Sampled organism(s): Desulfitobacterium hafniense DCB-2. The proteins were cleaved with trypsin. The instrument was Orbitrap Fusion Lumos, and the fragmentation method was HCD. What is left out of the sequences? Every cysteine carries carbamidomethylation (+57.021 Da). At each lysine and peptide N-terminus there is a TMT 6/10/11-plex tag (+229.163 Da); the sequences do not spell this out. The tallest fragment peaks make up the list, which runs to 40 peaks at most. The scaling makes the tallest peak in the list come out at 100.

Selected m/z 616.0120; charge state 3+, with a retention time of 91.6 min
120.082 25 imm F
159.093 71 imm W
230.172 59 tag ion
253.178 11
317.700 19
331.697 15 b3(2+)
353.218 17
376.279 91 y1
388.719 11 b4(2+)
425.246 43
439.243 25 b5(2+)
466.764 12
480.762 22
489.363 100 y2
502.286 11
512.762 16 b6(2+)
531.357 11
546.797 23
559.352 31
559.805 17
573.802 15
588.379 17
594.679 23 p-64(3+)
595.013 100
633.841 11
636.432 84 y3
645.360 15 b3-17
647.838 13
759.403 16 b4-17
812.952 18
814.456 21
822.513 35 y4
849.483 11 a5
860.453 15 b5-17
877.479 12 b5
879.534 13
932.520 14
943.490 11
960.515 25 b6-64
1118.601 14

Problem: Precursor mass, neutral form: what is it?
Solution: Subtract 1.00728 from the m/z and multiply the result by 3: 1845.014 Da.

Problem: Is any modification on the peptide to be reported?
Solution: Yes. The peptide carries the following: oxidation on M6.

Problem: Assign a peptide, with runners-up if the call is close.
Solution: RFENTM(ox)WFLK (very high, 99%)

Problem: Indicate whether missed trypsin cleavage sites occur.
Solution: Yes, 1; the enzyme did not cut after R1.

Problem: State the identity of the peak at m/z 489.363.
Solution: Peak at m/z 489.363, assigned y2: the last 2 residues (LK), charge 1+.

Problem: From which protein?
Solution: Cytochrome bd ubiquinol oxidase subunit I (Dhaf_1310, B8G248), residues 355 to 364.

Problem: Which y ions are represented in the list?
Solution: y1, y2, y3 and y4.